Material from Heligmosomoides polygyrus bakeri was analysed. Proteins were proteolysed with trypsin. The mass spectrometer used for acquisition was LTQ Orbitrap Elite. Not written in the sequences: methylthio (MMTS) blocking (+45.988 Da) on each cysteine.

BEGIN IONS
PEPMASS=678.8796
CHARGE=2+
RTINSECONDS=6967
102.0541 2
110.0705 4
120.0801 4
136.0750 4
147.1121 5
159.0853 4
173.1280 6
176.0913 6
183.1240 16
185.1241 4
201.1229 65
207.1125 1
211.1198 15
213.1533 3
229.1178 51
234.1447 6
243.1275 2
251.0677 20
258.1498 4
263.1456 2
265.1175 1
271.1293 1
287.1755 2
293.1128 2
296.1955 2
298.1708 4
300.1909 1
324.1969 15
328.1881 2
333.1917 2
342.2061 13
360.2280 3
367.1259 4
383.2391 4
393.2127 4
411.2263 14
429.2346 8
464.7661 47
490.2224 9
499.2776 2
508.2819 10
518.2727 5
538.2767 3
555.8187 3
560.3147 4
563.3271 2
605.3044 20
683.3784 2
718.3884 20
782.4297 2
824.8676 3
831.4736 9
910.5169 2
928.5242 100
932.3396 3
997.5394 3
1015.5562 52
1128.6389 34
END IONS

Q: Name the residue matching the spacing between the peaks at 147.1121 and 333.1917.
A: Subtraction gives 186.0796, which matches the residue mass of tryptophan (W) (186.0793).

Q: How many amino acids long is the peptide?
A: A total of 12 residues.

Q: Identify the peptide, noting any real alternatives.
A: EVLSPLLSQGWK, probability 99%

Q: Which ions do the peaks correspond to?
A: a1 102.05; y1 147.11; a2 201.12; b2 229.12; internal VLS 300.19; y2 333.19; b3 342.21; b4-H2O 411.23; b4 429.23; y8^2 464.77; y9-H2O^2 499.28; y9^2 508.28; y4 518.27; y10-H2O^2 555.82; y5 605.30; y6 718.39; y7 831.47; y8-H2O 910.52; y8 928.52; y9-H2O 997.54; y9 1015.56; y10 1128.64

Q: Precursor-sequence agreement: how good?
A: The error is -0.2 ppm relative to the theoretical m/z of 678.8797.

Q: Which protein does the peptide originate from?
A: 4a-hydroxytetrahydrobiopterin dehydratase (HPBE_LOCUS15030, A0A183G1G3), residues 11 to 22.

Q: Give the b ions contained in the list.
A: b2, b3 and b4.